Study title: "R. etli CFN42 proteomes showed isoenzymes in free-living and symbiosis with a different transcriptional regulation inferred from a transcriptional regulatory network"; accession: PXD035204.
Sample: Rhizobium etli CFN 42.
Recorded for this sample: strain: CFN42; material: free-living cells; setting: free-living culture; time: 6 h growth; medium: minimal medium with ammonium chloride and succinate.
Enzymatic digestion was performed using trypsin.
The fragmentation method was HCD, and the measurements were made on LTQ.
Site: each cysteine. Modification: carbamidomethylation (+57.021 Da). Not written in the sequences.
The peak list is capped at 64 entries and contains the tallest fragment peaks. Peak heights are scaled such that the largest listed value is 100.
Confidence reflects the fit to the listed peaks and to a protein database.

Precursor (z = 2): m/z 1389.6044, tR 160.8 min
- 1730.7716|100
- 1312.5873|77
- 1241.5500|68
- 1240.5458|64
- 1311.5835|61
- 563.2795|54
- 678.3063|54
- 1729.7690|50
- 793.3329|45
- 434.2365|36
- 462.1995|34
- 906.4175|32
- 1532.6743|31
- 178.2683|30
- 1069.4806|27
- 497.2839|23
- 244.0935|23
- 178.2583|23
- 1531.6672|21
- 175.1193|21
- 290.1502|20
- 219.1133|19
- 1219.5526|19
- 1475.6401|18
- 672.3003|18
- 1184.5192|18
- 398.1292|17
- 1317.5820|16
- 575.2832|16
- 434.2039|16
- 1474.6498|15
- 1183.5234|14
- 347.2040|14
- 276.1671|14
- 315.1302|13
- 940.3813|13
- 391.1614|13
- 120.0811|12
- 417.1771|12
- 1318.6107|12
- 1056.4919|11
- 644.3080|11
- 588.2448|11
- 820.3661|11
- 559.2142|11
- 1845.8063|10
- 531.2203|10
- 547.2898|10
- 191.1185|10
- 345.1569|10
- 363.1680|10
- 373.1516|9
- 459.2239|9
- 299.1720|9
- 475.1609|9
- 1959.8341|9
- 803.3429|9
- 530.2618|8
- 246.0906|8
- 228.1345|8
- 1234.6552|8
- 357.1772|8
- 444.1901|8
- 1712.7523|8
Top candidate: GDAFALNMNDPTGYAGNYLDDESATR (99%)
Modified residues: none; Chemical formula: C117H172N32O45S; Mass error: +2.4 ppm; Bonds covered: 20 of 25; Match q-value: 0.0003; From protein: LPS-assembly protein LptD (lptD, Q2KA81); Protein positions: 474-499; Observed mass: 2777.194 Da
Fragment assignments: 175.1193: y1+ | 276.1671: y2+ | 347.2040: y3+ | 434.2365: y4+ | 563.2795: y5+ | 678.3063: y6+ | 793.3329: y7+ | 906.4175: y8+ | 1069.4806: y9+ | 1183.5234: y10+ | 1240.5458: y11+ | 1311.5835: y12+ | 1474.6498: y13+ | 1531.6672: y14+ | 1729.7690: y16+ | 244.0935: b3+ | 391.1614: b4+ | 462.1995: b5+ | 575.2832: b6+ | 820.3661: b8+ | 1712.7523: y16-NH3+ | 373.1516: b4-H2O+ | 444.1901: b5-H2O+ | 672.3003: b7-NH3+ | 803.3429: b8-NH3+ | 363.1680: a4+ | 434.2039: a5+ | 547.2898: a6+ | 191.1185: internal AF-CO | 219.1133: internal AF | 228.1345: internal LN | 246.0906: internal NM | 290.1502: internal AFA | 299.1720: internal ALN | 475.1609: internal NMND | 120.0811: imm. F | 1184.5192: y10+ isotope | 1241.5500: y11+ isotope | 1312.5873: y12+ isotope | 1532.6743: y14+ isotope | 1730.7716: y16+ isotope